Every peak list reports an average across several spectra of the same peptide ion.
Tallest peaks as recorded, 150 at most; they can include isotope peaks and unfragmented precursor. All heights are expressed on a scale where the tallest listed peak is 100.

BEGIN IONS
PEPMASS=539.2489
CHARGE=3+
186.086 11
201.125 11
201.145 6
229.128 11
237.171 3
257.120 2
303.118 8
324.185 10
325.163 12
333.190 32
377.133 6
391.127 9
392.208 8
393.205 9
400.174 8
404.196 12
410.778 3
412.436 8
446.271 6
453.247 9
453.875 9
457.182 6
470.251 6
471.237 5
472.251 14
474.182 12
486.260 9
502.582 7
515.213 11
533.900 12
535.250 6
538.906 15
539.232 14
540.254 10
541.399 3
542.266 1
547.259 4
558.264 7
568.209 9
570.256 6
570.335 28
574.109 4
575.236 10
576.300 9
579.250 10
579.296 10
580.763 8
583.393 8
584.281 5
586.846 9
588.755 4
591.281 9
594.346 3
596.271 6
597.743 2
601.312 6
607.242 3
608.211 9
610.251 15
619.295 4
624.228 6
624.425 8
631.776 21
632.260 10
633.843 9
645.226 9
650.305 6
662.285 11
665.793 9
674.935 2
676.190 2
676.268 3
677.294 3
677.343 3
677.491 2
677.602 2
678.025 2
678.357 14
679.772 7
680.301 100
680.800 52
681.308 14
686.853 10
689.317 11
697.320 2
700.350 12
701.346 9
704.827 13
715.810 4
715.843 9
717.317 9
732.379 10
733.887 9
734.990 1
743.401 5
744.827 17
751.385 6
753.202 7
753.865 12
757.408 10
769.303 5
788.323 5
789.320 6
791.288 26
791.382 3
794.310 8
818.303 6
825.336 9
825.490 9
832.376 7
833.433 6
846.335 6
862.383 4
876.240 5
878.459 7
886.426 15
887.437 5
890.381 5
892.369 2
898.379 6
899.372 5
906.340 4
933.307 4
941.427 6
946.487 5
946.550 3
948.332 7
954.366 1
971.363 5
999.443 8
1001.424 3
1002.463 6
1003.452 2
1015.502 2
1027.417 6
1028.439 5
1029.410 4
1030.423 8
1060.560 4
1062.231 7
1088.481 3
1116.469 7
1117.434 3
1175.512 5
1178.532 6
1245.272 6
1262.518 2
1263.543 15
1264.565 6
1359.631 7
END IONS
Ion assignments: 333.190 y2 +WK, 470.251 y3 +H, 700.350 y5 +MV, 886.426 y6 +W, 1088.481 y8 +SD, 1175.512 y9 +S, 1262.518 y10 +S, 631.776 y10++, 1359.631 y11 +P, 680.301 y11++, 715.843 y12++ +A, 186.086 b3 +GAG, 257.120 b4 +A, 579.250 y9-H2O++, 898.379 b10-H2O, 1029.410 b11-H2O, 229.128 a4, 474.182 int PSSSD, 680.800 y11++ M+1, 681.308 y11++ M+2, 701.346 y5 M+1, 887.437 y6 M+1, 899.372 b10-H2O M+1
Sequence: GAGAPSSSDWMVHWK
Estimated probability: 99%
Close rivals: none close
Mods: none
Calculated monoisotopic mass: 1614.7249 Da
Backbone bonds with an ion: 9 of 14

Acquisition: Sample: Zea mays. The fragments were produced by CID.